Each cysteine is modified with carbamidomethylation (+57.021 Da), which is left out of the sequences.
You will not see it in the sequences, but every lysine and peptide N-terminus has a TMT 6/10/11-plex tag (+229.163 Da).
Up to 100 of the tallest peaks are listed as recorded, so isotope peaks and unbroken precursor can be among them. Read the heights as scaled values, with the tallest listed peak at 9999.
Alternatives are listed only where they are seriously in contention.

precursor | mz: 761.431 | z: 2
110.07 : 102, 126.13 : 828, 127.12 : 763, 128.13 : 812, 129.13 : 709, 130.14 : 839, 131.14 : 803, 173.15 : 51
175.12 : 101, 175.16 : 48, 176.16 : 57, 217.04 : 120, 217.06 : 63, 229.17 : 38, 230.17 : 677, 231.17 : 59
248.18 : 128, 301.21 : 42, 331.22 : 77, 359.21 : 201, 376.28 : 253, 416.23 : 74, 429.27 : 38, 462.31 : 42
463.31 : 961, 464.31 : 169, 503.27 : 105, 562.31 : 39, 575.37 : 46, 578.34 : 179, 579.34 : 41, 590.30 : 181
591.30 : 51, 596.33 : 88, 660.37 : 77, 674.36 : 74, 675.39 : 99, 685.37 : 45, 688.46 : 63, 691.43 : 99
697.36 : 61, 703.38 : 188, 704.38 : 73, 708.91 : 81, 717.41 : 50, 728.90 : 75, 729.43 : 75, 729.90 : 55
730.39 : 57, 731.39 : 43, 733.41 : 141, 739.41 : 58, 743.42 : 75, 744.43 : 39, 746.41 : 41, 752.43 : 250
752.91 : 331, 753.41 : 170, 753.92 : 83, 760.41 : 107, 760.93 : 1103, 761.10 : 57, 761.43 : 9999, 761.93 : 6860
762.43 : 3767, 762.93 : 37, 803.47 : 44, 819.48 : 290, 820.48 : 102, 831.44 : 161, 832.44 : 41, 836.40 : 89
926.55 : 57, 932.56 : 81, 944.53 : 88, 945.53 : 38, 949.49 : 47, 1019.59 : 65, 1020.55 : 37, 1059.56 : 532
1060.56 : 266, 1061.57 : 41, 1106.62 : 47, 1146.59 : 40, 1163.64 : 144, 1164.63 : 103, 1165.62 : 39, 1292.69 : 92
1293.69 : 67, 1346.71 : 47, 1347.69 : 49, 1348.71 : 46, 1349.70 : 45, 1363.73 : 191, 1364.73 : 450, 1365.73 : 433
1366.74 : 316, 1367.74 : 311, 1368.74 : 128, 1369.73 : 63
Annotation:
376.28 y1
463.31 y2
578.34 y3
691.43 y4
819.48 y6
932.56 y7
1019.59 y8
1106.62 y9
1163.64 y10
359.21 b1
416.23 b2
503.27 b3
590.30 b4
703.38 b5
831.44 b7
944.53 b8
1059.56 b9
1146.59 b10
685.37 b5-H2O
331.22 a1
562.31 a4
675.39 a5
752.43 parent-H2O++
752.91 parent-NH3++
761.43 parent++
230.17 whole tag
126.13 reporter ion
127.12 reporter ion
128.13 reporter ion
129.13 reporter ion
130.14 reporter ion
131.14 reporter ion
231.17 whole tag isotope
464.31 y2 isotope
579.34 y3 isotope
591.30 b4 isotope
704.38 b5 isotope
753.41 parent-NH3++ isotope
753.92 parent-NH3++ 2nd isotope
761.93 parent++ isotope
762.43 parent++ 2nd isotope
762.93 parent++ 3rd isotope
820.48 y6 isotope
832.44 b7 isotope
945.53 b8 isotope
1060.56 b9 isotope
1061.57 b9 2nd isotope
Rank 1: EGSSIGAIDSK
Confidence: high
Modified residues: only the fixed ones | Calculated monoisotopic mass: 1520.8452 Da | Matched intensity: 84% | Bonds covered: 9 of 10 | Precursor neutral mass: 1520.847 Da | Order not shown by the fragments: G6-A7

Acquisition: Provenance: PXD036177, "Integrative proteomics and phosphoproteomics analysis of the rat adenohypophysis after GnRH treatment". Sampled organism(s): Rattus norvegicus. Sample conditions: material: adenohypophysis; multiplexed conditions: negative control and GnRH (gonadorelin) treated. Proteins were cut into peptides with trypsin. Note that the data were acquired on Q Exactive HF with HCD fragmentation.